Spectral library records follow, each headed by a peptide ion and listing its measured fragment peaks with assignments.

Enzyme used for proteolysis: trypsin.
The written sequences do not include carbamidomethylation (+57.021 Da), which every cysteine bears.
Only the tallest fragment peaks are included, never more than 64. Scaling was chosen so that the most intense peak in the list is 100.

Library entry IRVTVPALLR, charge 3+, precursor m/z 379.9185
141.10 3
169.09 4
199.18 3
211.15 3
221.66 3
253.16 14 b2-NH3
271.18 10 y2-NH3
271.69 3
282.17 3
288.20 6 y2
369.27 4 b3
401.29 27 y3
426.29 10 y8-NH3 2+
442.32 6 a4
452.30 17 b4-H2O
470.32 30 b4
472.33 35 y4
497.37 7
523.35 3
525.36 8
541.39 32 a5
542.41 3
569.39 100 b5
569.39 42
738.38 1
788.41 1
847.93 1
P(correct): 0.99